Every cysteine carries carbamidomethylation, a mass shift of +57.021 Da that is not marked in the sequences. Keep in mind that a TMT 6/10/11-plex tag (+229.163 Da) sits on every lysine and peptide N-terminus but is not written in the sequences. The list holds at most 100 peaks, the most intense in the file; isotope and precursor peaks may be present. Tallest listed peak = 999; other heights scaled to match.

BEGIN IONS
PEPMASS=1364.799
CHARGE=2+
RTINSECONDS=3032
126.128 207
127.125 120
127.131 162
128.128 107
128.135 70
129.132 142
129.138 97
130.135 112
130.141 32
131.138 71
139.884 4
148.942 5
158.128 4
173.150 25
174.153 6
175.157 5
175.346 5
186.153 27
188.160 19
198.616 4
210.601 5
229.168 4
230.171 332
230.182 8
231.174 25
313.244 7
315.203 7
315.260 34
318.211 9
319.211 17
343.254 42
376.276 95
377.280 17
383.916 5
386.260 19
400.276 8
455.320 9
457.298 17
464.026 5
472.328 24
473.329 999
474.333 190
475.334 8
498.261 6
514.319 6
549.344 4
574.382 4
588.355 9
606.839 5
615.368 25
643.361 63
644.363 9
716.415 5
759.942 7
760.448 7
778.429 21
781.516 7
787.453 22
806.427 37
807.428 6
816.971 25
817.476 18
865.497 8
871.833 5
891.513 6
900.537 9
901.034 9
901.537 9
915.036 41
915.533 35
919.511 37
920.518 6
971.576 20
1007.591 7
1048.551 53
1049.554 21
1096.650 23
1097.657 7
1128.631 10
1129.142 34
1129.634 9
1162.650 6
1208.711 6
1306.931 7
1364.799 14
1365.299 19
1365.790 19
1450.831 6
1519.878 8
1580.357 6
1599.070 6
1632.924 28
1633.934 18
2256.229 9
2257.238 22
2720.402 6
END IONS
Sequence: IGGGEYIELKNPVIAQDPK - 99%
Chemical formula: C116[13C]12H209N26[15N]3O35
Monoisotopic mass: 2727.5780 Da
Share of listed intensity explained: 90%
Backbone bonds with an ion: 17 of 18
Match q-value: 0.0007
From protein: Titin (Ttn, A2ASS6)
Protein's organism: Mus musculus
Order taken from the database: L9-K10
Explained peaks: y1 +K (376.276) | y2 +P (473.329) | y3 +D (588.355) | y4 +Q (716.415) | y5 +A (787.453) | y6 +I (900.537) | y8 +PV (1096.650) | b1 +I (343.254) | b2 +G (400.276) | b3 +G (457.298) | b4 +G (514.319) | b5 +E (643.361) | b6 +Y (806.427) | b7 +I (919.511) | b8 +E (1048.551) | b10++ +LK (759.942) | b11 +N (1632.924) | b11++ (816.971) | b12++ +P (865.497) | b13++ +V (915.036) | b14++ +I (971.576) | b17++ +AQD (1128.631) | y2-H2O (455.320) | a1 (315.260) | a5 (615.368) | a6 (778.429) | a7 (891.513) | parent++ (1364.799) | tag ion (230.171) | tag reporter (126.128) | tag reporter (127.125) | tag reporter (127.131) | tag reporter (128.128) | tag reporter (128.135) | tag reporter (129.132) | tag reporter (129.138) | tag reporter (130.135) | tag reporter (130.141) | tag reporter (131.138) | tag ion M+1 (231.174) | y1 M+1 (377.280) | y2 M+1 (474.333) | y2 M+2 (475.334) | b5 M+1 (644.363) | b10++ M+1 (760.448) | b6 M+1 (807.428) | b11++ M+1 (817.476) | y6 M+1 (901.537) | b13++ M+1 (915.533) | b7 M+1 (920.518) | b8 M+1 (1049.554) | y8 M+1 (1097.657) | parent++ M+1 (1365.299) | parent++ M+2 (1365.790) | b11 M+1 (1633.934)

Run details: The sample under study is from Mus musculus. Muscle cryosections lysed in SDS, filter-aided digestion with trypsin, TMT10plex labelling, IPG-IEF pH 3.7-4.9 peptide fractionation; nanoLC C18 with DMSO/formic acid gradient, Q Exactive data-dependent top-5 HCD. Proteins were subjected to digestion with trypsin. Fragment spectra were generated by HCD and measured on Q Exactive.